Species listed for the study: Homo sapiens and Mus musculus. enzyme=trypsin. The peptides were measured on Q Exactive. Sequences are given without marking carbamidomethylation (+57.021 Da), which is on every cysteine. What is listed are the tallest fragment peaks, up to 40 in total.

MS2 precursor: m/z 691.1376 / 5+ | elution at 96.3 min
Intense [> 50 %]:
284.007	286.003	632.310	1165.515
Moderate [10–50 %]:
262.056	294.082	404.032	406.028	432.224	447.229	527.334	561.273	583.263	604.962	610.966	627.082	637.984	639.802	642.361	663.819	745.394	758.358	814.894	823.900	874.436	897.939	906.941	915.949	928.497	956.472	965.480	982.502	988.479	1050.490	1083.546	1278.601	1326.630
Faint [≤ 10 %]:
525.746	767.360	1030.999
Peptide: EHGSQAGGKGRPNAADLPSVMLLN[Deamidated]GDCSENLKK
Chance of being right: 90%
Next best: none in contention
PTMs: deamidation on N24
Calculated monoisotopic mass: 3450.6620 Da
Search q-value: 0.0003
Protein: Clustered mitochondria protein homolog (Cluh, A0A0R4J140)
Residues: 19-51
Taxon: Mus musculus
Precursor neutral mass: 3450.652 Da
Fragment assignments:
y9^2: 525.746
y10^2: 583.263
b19^3: 610.966
y11^2: 639.802
b16-H2O^2: 758.358
b16^2: 767.360
b17-H2O^2: 814.894
b17^2: 823.900
b19-H2O^2: 906.941
b19^2: 915.949
b20-H2O^2: 956.472
b20^2: 965.480
b21^2: 1030.999
y9: 1050.490
y10: 1165.515
y11: 1278.601